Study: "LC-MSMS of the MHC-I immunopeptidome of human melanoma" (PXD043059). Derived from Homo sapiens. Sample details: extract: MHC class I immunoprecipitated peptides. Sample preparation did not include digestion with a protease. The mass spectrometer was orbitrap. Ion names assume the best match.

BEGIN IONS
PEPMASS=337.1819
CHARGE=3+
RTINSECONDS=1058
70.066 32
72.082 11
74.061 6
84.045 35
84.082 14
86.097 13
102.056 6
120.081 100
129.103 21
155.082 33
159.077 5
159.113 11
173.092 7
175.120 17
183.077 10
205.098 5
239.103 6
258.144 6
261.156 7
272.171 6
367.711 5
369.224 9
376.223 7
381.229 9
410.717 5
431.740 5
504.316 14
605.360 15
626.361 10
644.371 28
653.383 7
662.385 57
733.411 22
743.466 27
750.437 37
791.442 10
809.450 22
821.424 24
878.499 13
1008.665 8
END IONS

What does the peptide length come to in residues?
A total of 9 residues.

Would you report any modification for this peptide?
No modifications to list.

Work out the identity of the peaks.
y1^2 +K 74.061; y4 +TKQ 504.316; y5 +T 605.360; y6 +G 662.385; y7 +F 809.450; y1-H2O 129.103; y2-NH3 258.144; y6-H2O 644.371; y7-H2O 791.442; y8-H2O^2 431.740; b2-H2O 183.077; a1 102.056; a2 173.092; internal-GT 159.077; internal-FG 205.098; E-H2O immonium 84.045; K-NH3 immonium 84.082; F immonium 120.081

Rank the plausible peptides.
EAFGTTKQK [very strong]

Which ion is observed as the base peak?
m/z 120.081 is labelled F immonium, which refers to the immonium ion of phenylalanine.

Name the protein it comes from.
DNA-directed RNA polymerase I subunit RPA49 (POLR1E, Q9GZS1), residues 140 to 148.

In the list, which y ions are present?
y1, y4, y5, y6 and y7.

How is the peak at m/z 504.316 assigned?
At m/z 504.316: y4, corresponding to the last 4 residues (TKQK), charge 1+.